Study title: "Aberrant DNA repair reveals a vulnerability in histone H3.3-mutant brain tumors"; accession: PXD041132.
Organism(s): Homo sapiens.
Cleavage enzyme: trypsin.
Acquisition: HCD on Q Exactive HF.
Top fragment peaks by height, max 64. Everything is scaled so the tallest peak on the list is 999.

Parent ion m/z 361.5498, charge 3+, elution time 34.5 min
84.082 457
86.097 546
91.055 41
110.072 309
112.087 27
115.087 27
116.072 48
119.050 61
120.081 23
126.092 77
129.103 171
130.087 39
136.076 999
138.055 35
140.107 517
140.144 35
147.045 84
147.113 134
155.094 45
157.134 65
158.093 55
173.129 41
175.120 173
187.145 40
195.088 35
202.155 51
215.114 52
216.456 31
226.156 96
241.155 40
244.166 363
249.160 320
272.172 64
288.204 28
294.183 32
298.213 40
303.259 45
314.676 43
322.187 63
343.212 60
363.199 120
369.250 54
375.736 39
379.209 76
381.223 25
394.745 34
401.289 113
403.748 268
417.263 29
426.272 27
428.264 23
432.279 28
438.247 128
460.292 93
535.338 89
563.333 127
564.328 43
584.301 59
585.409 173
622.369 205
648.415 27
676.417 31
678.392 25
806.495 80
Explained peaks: y1 +K 147.11, y2 +P 244.17, y3 +H 381.22, y4 +G 438.25, y5 +K(prop) 622.37, y6 +K(prop) 806.50, y6^2 403.75, y7^2 +I 460.29, y1-H2O 129.10, y1-NH3 130.09, y2-H2O 226.16, a2 249.16, int. GH 195.09, int. IK(prop) 298.21, int. K(prop)K(prop) 369.25, int. K(prop)GH 379.21, int. K(prop)K(prop)G 426.27, int. K(prop)K(prop)GH 563.33, imm(K-NH3) 84.08, imm(L/I) 86.10, imm(H) 110.07, imm(Y) 136.08
Candidate peptides:
1. YIK(prop)K(prop)GHPK - 90%
Calculated mass: 1081.6284 Da
Backbone bonds with an ion: 7 of 7
Source protein: Core histone macro-H2A.1 (MACROH2A1, O75367)
Residues: 31-38
Precursor neutral mass: 1081.628 Da